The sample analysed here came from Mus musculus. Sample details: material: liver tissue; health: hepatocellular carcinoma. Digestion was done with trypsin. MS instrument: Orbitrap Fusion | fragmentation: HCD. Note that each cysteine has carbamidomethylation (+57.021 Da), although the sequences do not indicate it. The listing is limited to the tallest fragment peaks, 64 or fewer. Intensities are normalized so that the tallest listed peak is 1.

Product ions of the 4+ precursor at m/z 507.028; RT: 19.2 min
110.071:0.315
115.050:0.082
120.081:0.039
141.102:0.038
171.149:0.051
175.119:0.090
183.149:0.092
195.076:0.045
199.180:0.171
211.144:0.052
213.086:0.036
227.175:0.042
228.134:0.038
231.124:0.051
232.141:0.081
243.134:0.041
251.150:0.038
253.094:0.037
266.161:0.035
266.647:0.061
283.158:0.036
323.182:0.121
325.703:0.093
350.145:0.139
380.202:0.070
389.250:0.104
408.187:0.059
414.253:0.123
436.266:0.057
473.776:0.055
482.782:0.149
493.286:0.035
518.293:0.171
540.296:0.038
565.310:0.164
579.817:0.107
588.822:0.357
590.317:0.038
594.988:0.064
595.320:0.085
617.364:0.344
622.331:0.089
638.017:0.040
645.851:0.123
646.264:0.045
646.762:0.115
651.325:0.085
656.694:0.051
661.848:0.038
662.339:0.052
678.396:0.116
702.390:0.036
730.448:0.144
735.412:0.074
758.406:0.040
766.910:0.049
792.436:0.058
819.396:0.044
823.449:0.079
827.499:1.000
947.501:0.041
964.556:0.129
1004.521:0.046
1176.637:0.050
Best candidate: K(gg)HLEINPDHPIVETLR 0.99
Modified residues: a diglycine remnant of ubiquitin on K1; Chemical formula: C89H145N27O27; Calculated monoisotopic mass: 2024.0803 Da; Bond coverage: 14 of 15; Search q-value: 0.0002; Taxon: Mus musculus; Precursor neutral mass: 2024.083 Da; Residues whose order the peaks leave open: T14-L15
Peak annotations:
  110.071 H immonium
  175.119 y1
  183.149 internal PI-CO
  211.144 internal PI
  213.086 internal PD
  228.134 internal IN
  243.134 internal LE
  251.150 internal HL
  253.094 internal DH
  350.145 internal PDH
  380.202 b2
  389.250 y3
  414.253 y7^2+
  473.776 y8-H2O^2+
  482.782 y8^2+
  493.286 b3
  518.293 y4
  540.296 y9^2+
  579.817 y10-H2O^2+
  588.822 y10^2+
  594.988 y15^3+
  595.320 y15^3+ isotope
  617.364 y5
  622.331 b4
  702.390 y12^2+
  730.448 y6
  735.412 b5
  766.910 y13^2+
  823.449 y14^2+
  827.499 y7
  964.556 y8
  1176.637 y10